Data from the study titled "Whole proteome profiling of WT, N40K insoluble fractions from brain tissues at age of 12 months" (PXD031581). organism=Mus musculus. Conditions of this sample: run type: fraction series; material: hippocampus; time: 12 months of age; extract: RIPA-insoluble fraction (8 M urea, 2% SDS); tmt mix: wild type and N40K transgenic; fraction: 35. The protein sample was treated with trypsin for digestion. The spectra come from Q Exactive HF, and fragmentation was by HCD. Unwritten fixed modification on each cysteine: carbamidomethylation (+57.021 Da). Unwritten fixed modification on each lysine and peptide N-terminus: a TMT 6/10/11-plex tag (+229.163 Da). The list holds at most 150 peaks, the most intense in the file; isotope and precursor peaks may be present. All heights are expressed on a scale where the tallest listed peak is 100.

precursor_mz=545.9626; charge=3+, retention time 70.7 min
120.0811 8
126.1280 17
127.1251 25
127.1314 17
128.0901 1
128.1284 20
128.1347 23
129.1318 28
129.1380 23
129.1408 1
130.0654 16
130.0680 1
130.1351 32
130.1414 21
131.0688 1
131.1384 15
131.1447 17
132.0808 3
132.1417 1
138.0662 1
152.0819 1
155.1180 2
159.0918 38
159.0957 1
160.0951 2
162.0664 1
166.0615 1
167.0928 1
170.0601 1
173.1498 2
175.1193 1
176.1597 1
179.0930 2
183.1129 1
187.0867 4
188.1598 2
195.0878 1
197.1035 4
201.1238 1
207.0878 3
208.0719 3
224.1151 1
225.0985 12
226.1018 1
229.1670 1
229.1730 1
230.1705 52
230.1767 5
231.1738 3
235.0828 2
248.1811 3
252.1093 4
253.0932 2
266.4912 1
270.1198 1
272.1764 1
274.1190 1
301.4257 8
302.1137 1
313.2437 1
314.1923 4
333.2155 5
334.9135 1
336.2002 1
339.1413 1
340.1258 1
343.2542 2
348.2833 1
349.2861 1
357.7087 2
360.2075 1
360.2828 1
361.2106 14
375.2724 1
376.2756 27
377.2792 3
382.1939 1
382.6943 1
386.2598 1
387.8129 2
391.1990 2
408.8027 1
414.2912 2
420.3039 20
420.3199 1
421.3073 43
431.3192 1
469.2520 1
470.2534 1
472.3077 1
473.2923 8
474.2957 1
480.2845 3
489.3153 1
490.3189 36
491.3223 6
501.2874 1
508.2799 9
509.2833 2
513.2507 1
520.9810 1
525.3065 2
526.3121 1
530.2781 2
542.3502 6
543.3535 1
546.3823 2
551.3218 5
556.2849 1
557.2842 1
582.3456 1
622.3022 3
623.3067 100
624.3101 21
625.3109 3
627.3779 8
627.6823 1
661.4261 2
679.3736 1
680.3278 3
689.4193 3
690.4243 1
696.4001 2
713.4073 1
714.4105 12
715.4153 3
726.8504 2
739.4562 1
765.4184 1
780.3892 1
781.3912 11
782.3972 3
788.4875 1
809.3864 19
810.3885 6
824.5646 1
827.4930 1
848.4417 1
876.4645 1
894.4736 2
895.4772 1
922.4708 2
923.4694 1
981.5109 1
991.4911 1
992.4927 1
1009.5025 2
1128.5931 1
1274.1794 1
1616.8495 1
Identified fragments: b3 (623.3067), whole tag (230.1705), Imm-W (159.0918), y2 (490.3189), tag reporter (130.1351), tag reporter (129.1318), y1 (376.2756), tag reporter (127.1251), tag reporter (129.1380), tag reporter (128.1347), tag reporter (130.1414), b3 isotope (624.3101), tag reporter (128.1284), b4 (809.3864), tag reporter (127.1314), tag reporter (126.1280), tag reporter (131.1447), tag reporter (131.1384), b1 (361.2106), int. SH (225.0985), y4 (714.4105), a4 (781.3912), b2 (508.2799), y3 (627.3779), y2-NH3 (473.2923), Imm-F (120.0811), y2 isotope (491.3223), b4 isotope (810.3885), a1 (333.2155), y3(2+) (314.1923), int. SH-CO (197.1035), int. HN (252.1093), int. SH-H2O (207.0878), whole tag isotope (231.1738), y4 isotope (715.4153), a4 isotope (782.3972), y1 isotope (377.2792), a2 (480.2845), b3 2nd isotope (625.3109), b5 (922.4708), b2 isotope (509.2833), y4-H2O (696.4001), y4(2+) (357.7087), b6 (1009.5025), Imm-W isotope (160.0951), a5 (894.4736), int. DW (302.1137), b6-H2O (991.4911), int. IS (201.1238), b5 isotope (923.4694), int. SHN (339.1413), int. SH isotope (226.1018), tag reporter isotope (132.1417), int. DW-CO (274.1190), y7-NH3(2+) (556.2849), b6-H2O isotope (992.4927), int. IS-H2O (183.1129), a6 (981.5109), y5 (827.4930), a5 isotope (895.4772), y2-H2O (472.3077), int. HN-CO (224.1151), tag reporter (129.1408), y7 (1128.5931), y2-NH3 isotope (474.2957)
Matches:
1. MFDWISHNK (confidence 99%)
Modified residues: only the fixed ones
Molecular formula: C70[13C]8H116N16[15N]2O18S
Theoretical neutral mass: 1634.8645 Da
Error: +0.9 ppm
Cleavages seen: 8 of 8
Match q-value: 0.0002
Source protein: Kalirin (Kalrn, A2CG49)
Measured neutral mass: 1634.866 Da